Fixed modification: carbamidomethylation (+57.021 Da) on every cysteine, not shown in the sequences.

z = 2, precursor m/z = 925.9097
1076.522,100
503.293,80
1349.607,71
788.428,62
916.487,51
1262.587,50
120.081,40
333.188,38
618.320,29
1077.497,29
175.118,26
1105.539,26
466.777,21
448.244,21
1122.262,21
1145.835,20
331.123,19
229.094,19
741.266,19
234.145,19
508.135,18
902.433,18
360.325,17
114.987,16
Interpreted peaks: 1076.522 is y(10) | 503.293 is y(5) | 1349.607 is y(12) | 788.428 is y(8) | 916.487 is y(9) | 1262.587 is y(11) | 333.188 is y(3) | 618.320 is y(6) | 175.118 is y(1) | 331.123 is internal-NES | 229.094 is internal-NN
Match: GSNNESWCQGLDGLASR
Estimated probability: 0.99
Theoretical neutral mass: 1849.8013 Da
Error: +1.9 ppm
Observed mass: 1849.805 Da
Specificity: one end was not made by the enzyme

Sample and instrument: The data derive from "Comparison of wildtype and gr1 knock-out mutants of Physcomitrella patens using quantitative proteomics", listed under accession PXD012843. The sample is from Physcomitrium patens. Sample conditions: material: protonema; treatment: high light; time: 1 h; mixed genotypes: wild type background (plastid roGFP2 sensor line) and gr1 knockout. Digestion: trypsin. Fragmentation: HCD; instrument: Q Exactive.